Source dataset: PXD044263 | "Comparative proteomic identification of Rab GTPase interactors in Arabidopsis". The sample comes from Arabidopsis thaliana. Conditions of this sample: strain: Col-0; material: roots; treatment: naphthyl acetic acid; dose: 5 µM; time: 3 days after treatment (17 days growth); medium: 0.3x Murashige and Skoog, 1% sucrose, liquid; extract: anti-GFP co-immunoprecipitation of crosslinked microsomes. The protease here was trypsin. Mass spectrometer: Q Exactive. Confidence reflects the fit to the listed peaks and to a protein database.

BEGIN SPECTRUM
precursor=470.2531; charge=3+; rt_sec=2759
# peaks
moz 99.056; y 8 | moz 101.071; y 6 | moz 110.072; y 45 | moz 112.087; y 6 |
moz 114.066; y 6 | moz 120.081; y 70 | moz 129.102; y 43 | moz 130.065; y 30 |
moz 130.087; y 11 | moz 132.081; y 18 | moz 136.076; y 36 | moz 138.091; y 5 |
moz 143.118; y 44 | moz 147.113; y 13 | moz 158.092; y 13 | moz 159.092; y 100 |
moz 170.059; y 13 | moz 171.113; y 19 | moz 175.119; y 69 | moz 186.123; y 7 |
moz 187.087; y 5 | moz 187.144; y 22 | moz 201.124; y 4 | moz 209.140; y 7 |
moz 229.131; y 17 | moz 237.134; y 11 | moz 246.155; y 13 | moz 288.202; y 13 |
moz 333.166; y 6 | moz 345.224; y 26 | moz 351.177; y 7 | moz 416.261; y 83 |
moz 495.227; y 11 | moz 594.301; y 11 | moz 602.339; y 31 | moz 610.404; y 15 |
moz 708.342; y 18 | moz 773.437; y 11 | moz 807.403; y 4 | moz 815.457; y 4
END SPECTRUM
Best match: GSNVHVNVWAVAR
Confidence: 99%
PTMs: none
Elemental formula: C62H97N21O17
Theoretical neutral mass: 1407.7371 Da
Share of listed intensity explained: 61%
From protein: Cytochrome P450 98A3 (CYP98A3, O22203)
Position in protein: 386-398
Species: Arabidopsis thaliana
Ion assignments: 110.072 Imm-H; 112.087 Imm-R-NH3; 143.118 int AV-CO; 158.092 y1-NH3+; 159.092 Imm-W; 171.113 int AV; 175.119 y1+; 209.140 int VH-CO; 229.131 y2-NH3+; 237.134 int VH; 246.155 y2+; 345.224 y3+; 351.177 int NVH; 416.261 y4+; 495.227 b5+; 594.301 b6+; 602.339 y5+; 708.342 b7+; 807.403 b8+; 815.457 y7+